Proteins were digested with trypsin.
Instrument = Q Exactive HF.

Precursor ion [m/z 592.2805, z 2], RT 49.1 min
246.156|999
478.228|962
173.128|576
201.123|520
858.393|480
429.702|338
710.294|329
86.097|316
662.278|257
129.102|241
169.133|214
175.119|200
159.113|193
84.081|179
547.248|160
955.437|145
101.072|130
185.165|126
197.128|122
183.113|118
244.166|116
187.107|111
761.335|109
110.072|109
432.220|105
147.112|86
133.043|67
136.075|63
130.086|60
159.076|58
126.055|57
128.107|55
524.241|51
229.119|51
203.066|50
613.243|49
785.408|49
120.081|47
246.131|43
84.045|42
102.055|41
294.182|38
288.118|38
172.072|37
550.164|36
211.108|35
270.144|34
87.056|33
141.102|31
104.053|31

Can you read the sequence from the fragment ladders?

Precursor m/z 592.2805, charge 2+, neutral mass 1182.546 Da.

y ladder (C-terminus first), start = water + proton (19.018):
y1 175.119: +156.101 = R
y2 246.156: +71.037 = A
y(n) 432.220: +186.064 = maybe W, or A + D, or E + G; order not shown
y(n) 547.248: +115.028 = D
y(n) 662.278: +115.030 = D
y(n) 761.335: +99.057 = V
y(n) 858.393: +97.058 = P
y(n) 955.437: +97.044 = P
The last y ion falls 228.12 short of MH+, which corresponds to maybe D + L/I, or E + V; order not shown

Together the steps give [gap 228.12]PPVDD[gap 186.064]AR, with each open stretch written as its mass.

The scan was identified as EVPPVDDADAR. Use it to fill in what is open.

EV accounts for the 228.12 gap (calc. 228.111).
AD accounts for the 186.064 gap (calc. 186.064).
Peptide mass: 1182.552 Da (calculated).

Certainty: almost certain, 99%
Marked peaks:
| m/z | ion |
|---|---|
| 175.119 | y1 |
| 246.156 | y2 |
| 432.220 | y4 |
| 547.248 | y5 |
| 662.278 | y6 |
| 761.335 | y7 |
| 858.393 | y8 |
| 429.702 | y8^2+ |
| 955.437 | y9 |
| 478.228 | y9^2+ |
| 229.119 | b2 |
| 211.108 | b2-H2O |
| 102.055 | a1 |
| 201.123 | a2 |
| 169.133 | internal VP-CO |
| 197.128 | internal VP |
| 294.182 | internal VPP |
| 613.243 | internal PVDDAD |
| 84.045 | immonium E-H2O |